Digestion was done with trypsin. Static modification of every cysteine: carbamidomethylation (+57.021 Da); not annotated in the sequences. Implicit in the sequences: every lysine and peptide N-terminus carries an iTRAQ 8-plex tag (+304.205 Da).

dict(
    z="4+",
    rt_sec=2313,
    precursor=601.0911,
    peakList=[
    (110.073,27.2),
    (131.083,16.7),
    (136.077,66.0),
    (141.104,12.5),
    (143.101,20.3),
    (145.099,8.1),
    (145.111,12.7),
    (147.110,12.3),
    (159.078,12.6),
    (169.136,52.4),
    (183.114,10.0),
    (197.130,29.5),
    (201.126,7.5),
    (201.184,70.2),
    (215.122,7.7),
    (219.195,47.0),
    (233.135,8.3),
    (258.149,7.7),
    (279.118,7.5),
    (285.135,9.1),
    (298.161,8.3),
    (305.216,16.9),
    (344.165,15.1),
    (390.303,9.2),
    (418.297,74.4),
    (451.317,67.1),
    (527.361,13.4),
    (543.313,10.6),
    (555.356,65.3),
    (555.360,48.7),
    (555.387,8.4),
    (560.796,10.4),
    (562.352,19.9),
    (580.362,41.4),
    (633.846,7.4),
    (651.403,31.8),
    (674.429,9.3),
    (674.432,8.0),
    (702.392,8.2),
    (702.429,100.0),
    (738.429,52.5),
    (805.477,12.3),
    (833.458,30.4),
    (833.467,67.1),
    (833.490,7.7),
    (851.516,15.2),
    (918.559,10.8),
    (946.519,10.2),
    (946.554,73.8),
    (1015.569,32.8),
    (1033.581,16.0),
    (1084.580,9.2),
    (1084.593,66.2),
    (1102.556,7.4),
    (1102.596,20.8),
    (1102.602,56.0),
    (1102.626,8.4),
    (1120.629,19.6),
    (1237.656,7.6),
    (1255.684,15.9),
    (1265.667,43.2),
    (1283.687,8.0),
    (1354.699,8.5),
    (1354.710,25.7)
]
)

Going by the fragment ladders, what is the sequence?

Charge 4+ and m/z 601.0911 put the neutral mass of the precursor at 2400.335 Da.

Beginning at water plus a proton (19.018), read the y ions from the C-terminus:
y1 451.317: +432.299 = K(+304.21)
y2 580.362: +129.045 = E
y3 651.403: +71.041 = A
y4 738.429: +87.026 = S
y5 851.516: +113.087 = L/I
Remainder from the last y ion to MH+: 1549.83 = an unread stretch

b ladder (N-terminus first), start = proton (1.007):
b1 418.297: +417.290 = L/I with the terminal +304.21
b2 555.356: +137.059 = H
b3 702.429: +147.073 = F
b4 833.467: +131.038 = M
b5 946.554: +113.087 = L/I
b6 1033.581: +87.027 = S
b7 1120.629: +87.048 = S
b8 1283.687: +163.058 = Y
b9 1354.710: +71.023 = A

Given the precursor mass, the b ion at 1354.710 and the y ion at 851.516 break bonds that are 196.12 apart: a gap that could be P + V

These steps get as far as LHFMLSSYA{196.12}LSAEK, leaving the gaps open. L stands for leucine or isoleucine, which have the same mass.

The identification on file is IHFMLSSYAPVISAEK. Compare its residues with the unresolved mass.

PV weighs 196.121, for the gap of 196.12.
The whole peptide comes to 2400.334 Da, against 2400.335 measured.

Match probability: 99%
Fragment assignments: 110.073 is imm H | 131.083 is internal SA-CO | 136.077 is imm Y | 159.078 is internal SA | 169.136 is internal PV-CO | 183.114 is internal LS-H2O | 197.130 is internal PV | 201.126 is internal LS | 279.118 is internal FM | 285.135 is internal HF | 305.216 is tag ion | 390.303 is a1 | 418.297 is b1 | 451.317 is y1 | 527.361 is a2 | 555.356 is b2 | 562.352 is y2-H2O | 580.362 is y2 | 651.403 is y3 | 674.429 is a3 | 702.429 is b3 | 738.429 is y4 | 833.467 is b4 | 833.490 is y5-H2O | 851.516 is y5 | 918.559 is a5 | 946.554 is b5 | 1015.569 is b6-H2O | 1033.581 is b6 | 1102.602 is b7-H2O | 1120.629 is b7 | 1255.684 is a8 | 1265.667 is b8-H2O | 1283.687 is b8 | 1354.710 is b9